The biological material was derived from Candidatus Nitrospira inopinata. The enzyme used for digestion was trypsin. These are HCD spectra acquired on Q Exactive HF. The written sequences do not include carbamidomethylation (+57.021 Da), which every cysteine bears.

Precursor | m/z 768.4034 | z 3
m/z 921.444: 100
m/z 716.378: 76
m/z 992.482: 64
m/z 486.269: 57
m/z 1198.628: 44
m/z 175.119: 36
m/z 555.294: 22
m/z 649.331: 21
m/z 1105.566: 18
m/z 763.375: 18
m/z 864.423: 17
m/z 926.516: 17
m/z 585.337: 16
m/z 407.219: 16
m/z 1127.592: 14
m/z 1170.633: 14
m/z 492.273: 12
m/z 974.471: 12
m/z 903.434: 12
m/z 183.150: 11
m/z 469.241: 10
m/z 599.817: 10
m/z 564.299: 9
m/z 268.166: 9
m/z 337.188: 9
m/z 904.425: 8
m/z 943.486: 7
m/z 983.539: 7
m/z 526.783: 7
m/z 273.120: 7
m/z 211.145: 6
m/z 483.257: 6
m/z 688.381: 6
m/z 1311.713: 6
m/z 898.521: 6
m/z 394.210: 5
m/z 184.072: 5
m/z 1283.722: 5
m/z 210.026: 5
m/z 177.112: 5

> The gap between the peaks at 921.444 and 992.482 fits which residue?
Gap 71.038: alanine (A), residue mass 71.037.

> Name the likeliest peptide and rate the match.
TRLDVMPLGSGALAGTNYPVDR
Match probability: 99%
Lower-ranked matches: none found

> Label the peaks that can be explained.
* 175.119 = y1+
* 649.331 = y5+
* 763.375 = y6+
* 864.423 = y7+
* 921.444 = y8+
* 992.482 = y9+
* 1105.566 = y10+
* 486.269 = b4+
* 585.337 = b5+
* 716.378 = b6+
* 407.219 = b7++
* 926.516 = b8+
* 983.539 = b9+
* 492.273 = b9++
* 1127.592 = b11+
* 564.299 = b11++
* 1198.628 = b12+
* 599.817 = b12++
* 1311.713 = b13+
* 273.120 = y2-NH3+
* 903.434 = y8-H2O+
* 904.425 = y8-NH3+
* 974.471 = y9-H2O+
* 469.241 = b4-NH3+
* 526.783 = b10-H2O++
* 555.294 = b11-H2O++
* 688.381 = a6+
* 898.521 = a8+
* 1170.633 = a12+
* 1283.722 = a13+
* 183.150 = internal-PL-CO
* 211.145 = internal-PL
* 268.166 = internal-PLG
* 483.257 = internal-PLGSGA

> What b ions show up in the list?
b4, b5, b6, b7, b8, b9, b11, b12 and b13.

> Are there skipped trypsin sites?
1; cleavage was missed after R2.

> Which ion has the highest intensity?
That's y8+ at m/z 921.444, in other words the last 8 residues (GTNYPVDR), charge 1+.

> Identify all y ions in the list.
y1, y5, y6, y7, y8, y9 and y10.